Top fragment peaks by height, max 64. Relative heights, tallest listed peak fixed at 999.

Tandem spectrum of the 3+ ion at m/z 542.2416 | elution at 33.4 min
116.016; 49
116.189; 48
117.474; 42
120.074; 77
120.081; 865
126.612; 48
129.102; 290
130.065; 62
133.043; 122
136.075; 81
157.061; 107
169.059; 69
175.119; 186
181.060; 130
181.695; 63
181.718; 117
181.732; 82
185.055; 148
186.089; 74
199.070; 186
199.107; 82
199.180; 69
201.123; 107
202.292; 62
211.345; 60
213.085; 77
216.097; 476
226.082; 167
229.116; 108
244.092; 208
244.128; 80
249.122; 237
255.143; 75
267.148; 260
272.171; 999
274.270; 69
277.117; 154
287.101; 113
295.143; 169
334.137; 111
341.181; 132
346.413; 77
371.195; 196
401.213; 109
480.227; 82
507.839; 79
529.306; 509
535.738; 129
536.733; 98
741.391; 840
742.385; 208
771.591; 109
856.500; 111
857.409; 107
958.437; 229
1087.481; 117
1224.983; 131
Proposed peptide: NEFFEGC[Carbamidomethyl]PDKEPR [secure, 99%]
Modified residues: carbamidomethylation on C7 | Precursor mass error: +2.6 ppm | Matched intensity: 65% | Bond coverage: 8 of 12 | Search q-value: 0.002 | Protein: Protein S100-A4 (S100a4, P07091) | Position in protein: 87-99 | Species: Mus musculus | Specificity: one end was not made by the enzyme | Stretches of unproven order: N1-E2, G6-C7, P8-D9
Annotation: 175.119 y1, 272.171 y2, 401.213 y3, 529.306 y4, 741.391 y6, 371.195 y6 2+, 958.437 y8, 1087.481 y9, 244.092 b2, 255.143 y2-NH3, 226.082 b2-H2O, 216.097 a2, 213.085 int PD, 244.128 int DK, 249.122 int EF-CO, 267.148 int FF-CO, 277.117 int EF, 295.143 int FF, 334.137 int FEG, 341.181 int PDK, 120.081 imm F, 133.043 imm C(cam)

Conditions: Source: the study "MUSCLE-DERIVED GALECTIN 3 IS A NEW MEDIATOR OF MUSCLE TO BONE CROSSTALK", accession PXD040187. Organism(s): Mus musculus. Digestion: trypsin. Instrument used: Q Exactive.